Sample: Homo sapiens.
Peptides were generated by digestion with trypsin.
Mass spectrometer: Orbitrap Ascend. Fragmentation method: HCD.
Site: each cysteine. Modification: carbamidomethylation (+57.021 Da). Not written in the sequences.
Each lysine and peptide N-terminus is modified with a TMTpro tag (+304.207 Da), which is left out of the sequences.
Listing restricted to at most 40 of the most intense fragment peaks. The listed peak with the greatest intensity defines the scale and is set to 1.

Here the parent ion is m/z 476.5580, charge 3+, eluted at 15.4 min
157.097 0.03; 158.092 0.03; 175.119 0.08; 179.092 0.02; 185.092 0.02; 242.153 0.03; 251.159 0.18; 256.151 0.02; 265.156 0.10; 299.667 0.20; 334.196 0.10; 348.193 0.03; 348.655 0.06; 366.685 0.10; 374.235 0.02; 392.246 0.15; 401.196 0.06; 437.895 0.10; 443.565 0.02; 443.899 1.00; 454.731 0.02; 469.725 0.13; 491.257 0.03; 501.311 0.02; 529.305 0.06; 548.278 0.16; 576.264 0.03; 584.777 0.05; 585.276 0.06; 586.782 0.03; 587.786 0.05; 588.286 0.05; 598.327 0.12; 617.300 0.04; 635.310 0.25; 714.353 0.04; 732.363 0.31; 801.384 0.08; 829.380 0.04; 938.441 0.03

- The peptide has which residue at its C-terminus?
  That is arginine (R).

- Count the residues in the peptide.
  A total of 10 residues.

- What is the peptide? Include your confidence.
  SHS[+79.9663]PSGSQTR
How sure: 0.99
Lower-ranked matches: none

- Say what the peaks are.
  175.12 (y_1), 491.26 (y_4), 548.28 (y_5), 635.31 (y_6), 732.36 (y_7), 366.69 (y_7++), 392.25 (b_1), 529.31 (b_2), 265.16 (b_2++), 348.66 (b_3++), 158.09 (y_1-NH3), 617.30 (y_6-H2O), 714.35 (y_7-H2O), 801.38 (y_8-H3PO4), 401.20 (y_8-H3PO4++), 938.44 (y_9-H3PO4), 469.73 (y_9-H3PO4++), 256.15 (b_2-H2O++), 598.33 (b_3-H3PO4), 299.67 (b_3-H3PO4++), 348.19 (b_4-H3PO4++), 501.31 (a_2), 443.90 (precursor-H3PO4+++), 157.10 (internal PS-CO), 185.09 (internal PS)

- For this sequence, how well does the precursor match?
  m/z calculated: 476.5582. Resulting error: -0.3 ppm.

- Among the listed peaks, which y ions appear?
  y1, y4, y5, y6 and y7.

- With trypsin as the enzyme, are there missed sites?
  Missed sites: 0.